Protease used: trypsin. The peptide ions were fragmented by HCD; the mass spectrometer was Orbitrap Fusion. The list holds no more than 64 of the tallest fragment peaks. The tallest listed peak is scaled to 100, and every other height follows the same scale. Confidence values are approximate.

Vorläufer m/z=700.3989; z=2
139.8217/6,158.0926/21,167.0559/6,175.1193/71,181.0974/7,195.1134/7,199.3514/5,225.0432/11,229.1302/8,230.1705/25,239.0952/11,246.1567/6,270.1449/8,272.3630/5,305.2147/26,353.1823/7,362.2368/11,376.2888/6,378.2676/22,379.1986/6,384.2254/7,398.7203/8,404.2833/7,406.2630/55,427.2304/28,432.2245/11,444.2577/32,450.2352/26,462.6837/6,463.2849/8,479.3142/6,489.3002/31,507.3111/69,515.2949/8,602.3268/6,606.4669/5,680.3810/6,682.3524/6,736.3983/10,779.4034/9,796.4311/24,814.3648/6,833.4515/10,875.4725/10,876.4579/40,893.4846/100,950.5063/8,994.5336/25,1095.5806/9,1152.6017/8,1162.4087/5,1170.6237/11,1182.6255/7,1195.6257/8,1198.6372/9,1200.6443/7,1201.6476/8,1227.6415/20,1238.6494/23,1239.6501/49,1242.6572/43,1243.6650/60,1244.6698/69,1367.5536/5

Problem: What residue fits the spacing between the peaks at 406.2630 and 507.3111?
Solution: Observed difference: 101.0481. Matching residue: threonine (T). Residue mass: 101.0477.

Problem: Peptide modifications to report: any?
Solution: Yes. To be listed: a TMTpro tag on the N-terminus.

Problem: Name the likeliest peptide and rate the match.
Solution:
1. (+304.21)-TTPPPSAPTAR	high, 99%

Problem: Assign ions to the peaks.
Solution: {"y1+": 175.1193, "y2+": 246.1567, "y4+": 444.2577, "y5+": 515.2949, "y6+": 602.3268, "y8+": 796.4311, "y8++": 398.7203, "y9+": 893.4846, "y10+": 994.5336, "b1+": 406.2630, "b2+": 507.3111, "y1-NH3+": 158.0926, "y2-NH3+": 229.1302, "y4-NH3+": 427.2304, "y7-NH3+": 682.3524, "y8-NH3+": 779.4034, "y9-H2O+": 875.4725, "y9-NH3+": 876.4579, "b2-H2O+": 489.3002, "a1+": 378.2676, "a2+": 479.3142, "int(PP)": 195.1134, "int(APT)": 270.1449, "int(PPSA)": 353.1823, "int(PPPS)": 379.1986, "int(PPPSA)": 450.2352, "tag ion": 305.2147}

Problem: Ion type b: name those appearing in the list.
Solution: b1 and b2.

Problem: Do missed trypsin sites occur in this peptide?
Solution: No.